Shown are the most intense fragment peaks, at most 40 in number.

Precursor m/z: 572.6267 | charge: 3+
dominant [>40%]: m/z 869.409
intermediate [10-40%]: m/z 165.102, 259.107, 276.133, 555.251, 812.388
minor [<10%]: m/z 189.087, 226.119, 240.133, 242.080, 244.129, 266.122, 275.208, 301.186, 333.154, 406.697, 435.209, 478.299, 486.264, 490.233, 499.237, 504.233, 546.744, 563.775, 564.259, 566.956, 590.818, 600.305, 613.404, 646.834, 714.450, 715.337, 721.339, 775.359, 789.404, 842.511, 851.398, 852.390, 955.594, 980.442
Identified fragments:
226.119,b2-H2O
244.129,b2
275.208,y2
566.956,parent-NH3 3+
590.818,y11 2+
646.834,y12-NH3 2+
721.339,b13 2+
775.359,b7
Sequence: DKYEPAAVSEHVDKK, probable
PTMs: none | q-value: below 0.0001 | Source protein: Sodium/potassium-transporting ATPase subunit alpha (H671_1g1941, A0A061IKK9)
Likely co-fragmented peptide: FQGPDNGQGPK [z=2] - b2 276.133, y3 301.186, b3 333.154, y5 486.264, y7 715.337, y8 812.388, y9 869.409

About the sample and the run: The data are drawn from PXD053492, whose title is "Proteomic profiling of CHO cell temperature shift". Derived from Cricetulus griseus. The digest was prepared with trypsin. How were the spectra acquired? On Orbitrap Eclipse, using HCD.